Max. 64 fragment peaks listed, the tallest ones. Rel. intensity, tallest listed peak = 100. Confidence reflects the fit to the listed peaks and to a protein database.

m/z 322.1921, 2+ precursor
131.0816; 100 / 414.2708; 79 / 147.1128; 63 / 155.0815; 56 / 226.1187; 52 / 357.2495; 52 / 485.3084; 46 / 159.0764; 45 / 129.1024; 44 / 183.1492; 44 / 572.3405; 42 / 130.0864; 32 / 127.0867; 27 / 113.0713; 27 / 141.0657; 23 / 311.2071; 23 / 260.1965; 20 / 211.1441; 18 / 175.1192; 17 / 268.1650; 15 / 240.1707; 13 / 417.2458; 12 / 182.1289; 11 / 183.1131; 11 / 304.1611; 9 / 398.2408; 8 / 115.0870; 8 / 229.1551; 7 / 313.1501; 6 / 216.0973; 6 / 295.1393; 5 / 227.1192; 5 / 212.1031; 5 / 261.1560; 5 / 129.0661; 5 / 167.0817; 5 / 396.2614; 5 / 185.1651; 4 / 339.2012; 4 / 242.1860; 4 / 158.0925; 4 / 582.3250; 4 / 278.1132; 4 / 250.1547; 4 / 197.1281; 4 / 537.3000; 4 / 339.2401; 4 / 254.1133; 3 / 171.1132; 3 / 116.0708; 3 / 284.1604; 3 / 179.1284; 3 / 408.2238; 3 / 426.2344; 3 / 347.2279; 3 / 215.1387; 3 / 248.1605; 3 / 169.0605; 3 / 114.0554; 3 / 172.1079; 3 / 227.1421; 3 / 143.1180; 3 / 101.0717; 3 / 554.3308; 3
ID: ASAGPLK
Posterior probability: 0.99
PTMs: none
Molecular formula: C28H50N8O9
Monoisotopic mass: 642.3701 Da
Mass error: -0.7 ppm
Share of listed intensity explained: 78%
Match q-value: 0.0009
Observed mass: 642.370 Da
Peak labels:
147.1128: y1+
260.1965: y2+
357.2495: y3+
414.2708: y4+
485.3084: y5+
572.3405: y6+
159.0764: b2+
129.1024: y1-H2O+
130.0864: y1-NH3+
242.1860: y2-H2O+
339.2401: y3-H2O+
396.2614: y4-H2O+
554.3308: y6-H2O+
141.0657: b2-H2O+
212.1031: b3-H2O+
131.0816: a2+
101.0717: int AG-CO
127.0867: int GP-CO
129.0661: int AG
155.0815: int GP
183.1492: int PL-CO
211.1441: int PL
216.0973: int SAG
226.1187: int AGP
268.1650: int GPL
313.1501: int SAGP
339.2012: int AGPL
227.1192: int AGP iso1

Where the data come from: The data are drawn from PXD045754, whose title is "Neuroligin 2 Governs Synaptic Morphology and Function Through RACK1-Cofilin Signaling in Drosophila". Sampled organism(s): Drosophila melanogaster. The study asks how Drosophila Neuroligin 2 (DNlg2) controls F-actin assembly at the neuromuscular junction. Mass spectrometry was used to find DNlg2-interacting proteins. One experiment used GFP-Trap pull-down of EGFP-tagged DNlg2 against a GFP-only control. The other used GST pull-downs of the extracellular and intracellular DNlg2 fragments incubated with adult fly head lysate. The sample: extract: affinity pull-down. Proteins were digested with trypsin. The instrument in this experiment was Q Exactive; ions were fragmented by HCD.